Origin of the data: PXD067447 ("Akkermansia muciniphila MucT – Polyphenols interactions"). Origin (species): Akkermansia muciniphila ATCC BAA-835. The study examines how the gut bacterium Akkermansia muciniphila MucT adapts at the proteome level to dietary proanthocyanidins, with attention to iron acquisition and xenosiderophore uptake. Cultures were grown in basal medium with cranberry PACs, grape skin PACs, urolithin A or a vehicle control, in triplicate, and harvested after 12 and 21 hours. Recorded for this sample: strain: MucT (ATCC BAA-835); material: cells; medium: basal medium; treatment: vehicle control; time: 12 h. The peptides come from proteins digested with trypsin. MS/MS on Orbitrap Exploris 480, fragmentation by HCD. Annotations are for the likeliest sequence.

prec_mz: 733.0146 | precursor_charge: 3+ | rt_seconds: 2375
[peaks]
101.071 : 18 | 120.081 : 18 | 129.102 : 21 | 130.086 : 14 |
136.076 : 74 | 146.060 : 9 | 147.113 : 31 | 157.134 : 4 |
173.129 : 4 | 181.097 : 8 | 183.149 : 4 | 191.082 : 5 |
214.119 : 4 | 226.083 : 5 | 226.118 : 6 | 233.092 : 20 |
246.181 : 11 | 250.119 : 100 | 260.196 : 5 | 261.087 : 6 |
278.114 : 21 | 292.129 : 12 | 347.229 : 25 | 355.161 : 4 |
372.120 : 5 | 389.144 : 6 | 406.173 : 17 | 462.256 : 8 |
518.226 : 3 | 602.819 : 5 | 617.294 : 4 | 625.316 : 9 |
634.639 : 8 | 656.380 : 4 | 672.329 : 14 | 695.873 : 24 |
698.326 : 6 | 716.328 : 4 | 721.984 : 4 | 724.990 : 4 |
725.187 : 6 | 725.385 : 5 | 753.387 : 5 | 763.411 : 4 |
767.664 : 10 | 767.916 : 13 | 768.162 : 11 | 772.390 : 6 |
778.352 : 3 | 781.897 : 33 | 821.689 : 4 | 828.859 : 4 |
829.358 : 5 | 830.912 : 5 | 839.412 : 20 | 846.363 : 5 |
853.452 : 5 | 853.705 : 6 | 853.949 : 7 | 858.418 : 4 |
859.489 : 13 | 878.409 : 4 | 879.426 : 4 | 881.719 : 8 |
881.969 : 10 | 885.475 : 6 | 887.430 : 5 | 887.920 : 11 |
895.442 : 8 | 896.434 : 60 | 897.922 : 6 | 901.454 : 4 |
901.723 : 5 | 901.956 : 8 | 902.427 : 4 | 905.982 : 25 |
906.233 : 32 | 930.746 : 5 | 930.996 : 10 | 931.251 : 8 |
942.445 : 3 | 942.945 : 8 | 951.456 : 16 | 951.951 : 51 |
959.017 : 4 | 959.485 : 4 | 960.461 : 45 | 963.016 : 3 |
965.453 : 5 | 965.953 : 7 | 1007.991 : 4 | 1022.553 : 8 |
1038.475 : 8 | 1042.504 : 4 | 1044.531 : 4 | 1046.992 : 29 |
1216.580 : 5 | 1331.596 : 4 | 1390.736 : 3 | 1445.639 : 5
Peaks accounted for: y1 +K at 147.113, y2 +V at 246.181, y3 +T at 347.229, y4 +D at 462.256, y5 +Y at 625.316, y6 +F at 772.390, y7 +L at 885.475, y9^2+ +YR at 602.819, y11 +SV at 1390.736, y11^2+ at 695.873, y12^2+ +D at 753.387, y13^2+ +G at 781.897, y14^2+ +D at 839.412, y15^2+ +N at 896.434, y16^2+ +Q at 960.461, b2 +NY at 278.114, b3 +Q at 406.173, y1-18 at 129.102, y1-17 at 130.086, y15-18^2+ at 887.430, y15-17^2+ at 887.920, y16-18^2+ at 951.456, y16-17^2+ at 951.951, b2-17 at 261.087, b3-17 at 389.144, b13-17^2+ at 778.352, a2 at 250.119, int YQ at 292.129, immonium Q at 101.071, immonium F at 120.081, immonium Y at 136.076
Suggested sequence: NYQNDGDSVYRLFYDTVK
P(correct): 99%
Modified residues: none; Molecular formula: C98H141N25O33; Theoretical neutral mass: 2196.0124 Da; Matched intensity: 59%; Source protein: succinate dehydrogenase (Amuc_0985, B2UQS9); Residues: 93-110; Species: Akkermansia muciniphila; Measured neutral mass: 2196.022 Da